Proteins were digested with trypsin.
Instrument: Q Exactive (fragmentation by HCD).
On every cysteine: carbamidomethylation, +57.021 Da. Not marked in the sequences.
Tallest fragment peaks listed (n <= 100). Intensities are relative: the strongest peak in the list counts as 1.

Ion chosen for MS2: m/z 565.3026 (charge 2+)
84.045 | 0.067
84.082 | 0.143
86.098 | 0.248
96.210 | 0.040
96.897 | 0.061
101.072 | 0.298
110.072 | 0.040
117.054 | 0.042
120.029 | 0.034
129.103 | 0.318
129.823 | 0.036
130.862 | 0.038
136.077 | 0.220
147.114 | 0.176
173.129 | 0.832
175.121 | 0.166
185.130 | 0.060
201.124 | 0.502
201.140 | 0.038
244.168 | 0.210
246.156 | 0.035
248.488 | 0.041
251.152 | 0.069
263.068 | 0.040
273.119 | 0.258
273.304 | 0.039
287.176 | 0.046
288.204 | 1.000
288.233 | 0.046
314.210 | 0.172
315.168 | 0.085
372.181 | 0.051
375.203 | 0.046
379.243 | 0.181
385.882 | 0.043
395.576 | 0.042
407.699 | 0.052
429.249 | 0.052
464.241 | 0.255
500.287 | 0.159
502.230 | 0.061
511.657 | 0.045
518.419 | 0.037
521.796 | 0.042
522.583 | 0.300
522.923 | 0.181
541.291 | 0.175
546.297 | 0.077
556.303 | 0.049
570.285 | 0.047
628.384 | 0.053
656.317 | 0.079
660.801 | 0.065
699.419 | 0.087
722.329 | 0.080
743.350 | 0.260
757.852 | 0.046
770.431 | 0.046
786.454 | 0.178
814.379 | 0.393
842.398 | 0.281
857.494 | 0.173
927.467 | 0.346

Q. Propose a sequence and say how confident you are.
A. SGQASAKPN[Deamidated]LR, near certain, 99%

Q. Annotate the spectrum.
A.
288.204: y2
101.072: imm Q
842.398: b9
273.119: b3
86.098: imm L/I
786.454: y7
857.494: y8
175.121: y1
500.287: y4
84.082: imm K-NH3
699.419: y6
84.045: imm Q-NH3
502.230: b6
628.384: y5
429.249: y8(2+)
556.303: prec-H2O(2+)
287.176: int SAK
521.796: y10(2+)

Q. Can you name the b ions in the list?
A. b3, b6 and b9.

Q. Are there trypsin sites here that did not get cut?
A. No site was missed.

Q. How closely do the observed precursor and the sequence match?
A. The calculated m/z equals 565.3016; accordingly, the error equals +1.7 ppm.